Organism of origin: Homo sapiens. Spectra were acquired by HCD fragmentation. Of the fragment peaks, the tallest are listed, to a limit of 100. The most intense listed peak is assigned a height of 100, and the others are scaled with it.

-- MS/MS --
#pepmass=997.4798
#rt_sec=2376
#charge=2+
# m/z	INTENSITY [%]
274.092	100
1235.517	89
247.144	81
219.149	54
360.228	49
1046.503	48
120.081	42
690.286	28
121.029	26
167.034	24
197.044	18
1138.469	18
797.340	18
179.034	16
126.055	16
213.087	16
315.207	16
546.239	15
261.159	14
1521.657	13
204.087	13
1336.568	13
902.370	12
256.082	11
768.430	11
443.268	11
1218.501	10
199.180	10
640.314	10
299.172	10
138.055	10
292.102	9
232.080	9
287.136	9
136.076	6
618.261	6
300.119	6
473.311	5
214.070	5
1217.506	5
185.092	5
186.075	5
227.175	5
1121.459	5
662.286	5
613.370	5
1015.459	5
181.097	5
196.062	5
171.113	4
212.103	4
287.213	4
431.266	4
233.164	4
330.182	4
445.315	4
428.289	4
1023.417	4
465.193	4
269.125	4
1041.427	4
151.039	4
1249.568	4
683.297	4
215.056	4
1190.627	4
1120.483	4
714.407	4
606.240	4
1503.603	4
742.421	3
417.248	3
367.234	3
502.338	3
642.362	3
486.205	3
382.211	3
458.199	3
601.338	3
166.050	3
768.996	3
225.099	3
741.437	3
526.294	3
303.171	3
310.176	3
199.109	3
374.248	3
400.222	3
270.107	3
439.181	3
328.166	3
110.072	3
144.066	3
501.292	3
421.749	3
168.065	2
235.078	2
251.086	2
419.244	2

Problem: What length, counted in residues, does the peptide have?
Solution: A total of 18 residues.

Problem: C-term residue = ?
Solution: The residue is aspartate (D).

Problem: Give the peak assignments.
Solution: 546.239 = y5, 683.297 = y6 +H, 797.340 = y7 +N, 1138.469 = y10 +PED, 1235.517 = y11 +P, 618.261 = y11++, 1336.568 = y12 +T, 1521.657 = y14 +GQ, 247.144 = b2 +VF, 360.228 = b3 +L, 473.311 = b4 +L, 1217.506 = y11-H2O, 1218.501 = y11-NH3, 741.437 = b7-H2O, 742.421 = b7-NH3, 219.149 = a2, 445.315 = a4, 171.113 = internal-LG, 181.097 = internal-TP-H2O, 185.092 = internal-PD-CO, 199.109 = internal-TP, 199.180 = internal-LL-CO, 213.087 = internal-PD, 227.175 = internal-LL, 233.164 = internal-FL-CO, 261.159 = internal-FL, 269.125 = internal-GQT-H2O, 287.136 = internal-GQT, 299.172 = internal-LGQ, 400.222 = internal-LGQT, 431.266 = internal-FLLG, 439.181 = internal-PPED, 690.286 = internal-PPEDNH, 110.072 = imm(H), 120.081 = imm(F)

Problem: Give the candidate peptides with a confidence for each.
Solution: VFLLGQTPPEDNHPDLSD (confidence 0.99)

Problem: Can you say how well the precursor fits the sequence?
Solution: By calculation the m/z is 997.4787, which means an error of +1.1 ppm.

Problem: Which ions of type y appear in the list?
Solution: y5, y6, y7, y10, y11, y12 and y14.

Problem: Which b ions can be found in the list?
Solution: b2, b3 and b4.